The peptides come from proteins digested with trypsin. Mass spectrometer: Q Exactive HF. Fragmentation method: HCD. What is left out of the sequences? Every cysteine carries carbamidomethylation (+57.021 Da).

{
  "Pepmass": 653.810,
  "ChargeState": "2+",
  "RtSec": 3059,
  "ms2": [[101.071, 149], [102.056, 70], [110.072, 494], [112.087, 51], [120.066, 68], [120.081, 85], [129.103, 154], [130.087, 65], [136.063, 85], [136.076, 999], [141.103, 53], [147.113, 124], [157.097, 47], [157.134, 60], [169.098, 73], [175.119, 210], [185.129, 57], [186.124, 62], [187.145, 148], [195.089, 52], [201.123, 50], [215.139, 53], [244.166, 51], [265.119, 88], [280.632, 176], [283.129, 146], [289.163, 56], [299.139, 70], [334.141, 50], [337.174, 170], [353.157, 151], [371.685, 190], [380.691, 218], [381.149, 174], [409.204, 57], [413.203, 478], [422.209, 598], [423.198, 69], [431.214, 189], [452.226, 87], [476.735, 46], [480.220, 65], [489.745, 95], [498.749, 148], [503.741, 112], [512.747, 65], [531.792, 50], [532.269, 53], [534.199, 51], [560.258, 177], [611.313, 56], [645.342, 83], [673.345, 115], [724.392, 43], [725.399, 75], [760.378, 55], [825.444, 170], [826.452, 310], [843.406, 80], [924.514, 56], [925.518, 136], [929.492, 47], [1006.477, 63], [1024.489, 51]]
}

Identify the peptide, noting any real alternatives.
HGVEHLSTYYT
Confidence: very strong, 99%

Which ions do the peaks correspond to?
102.056,y1-H2O
110.072,immonium H
120.066,y1
129.103,internal GV-CO
136.076,immonium Y
157.097,internal GV
195.089,b2
201.123,internal LS
265.119,y2-H2O
280.632,b5²⁺
283.129,y2
337.174,b6²⁺
371.685,b7-H2O²⁺
380.691,b7²⁺
422.209,b8-H2O²⁺
423.198,b4
431.214,b8²⁺
503.741,b9-H2O²⁺
512.747,b9²⁺
560.258,b5
673.345,b6
760.378,b7
843.406,b8-H2O
1006.477,b9-H2O
1024.489,b9

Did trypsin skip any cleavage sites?
None were missed.

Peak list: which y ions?
y1 and y2.

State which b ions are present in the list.
b2, b4, b5, b6, b7, b8 and b9.

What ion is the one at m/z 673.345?
m/z 673.345 is due to b6, that is, the first 6 residues (HGVEHL), charge 1+.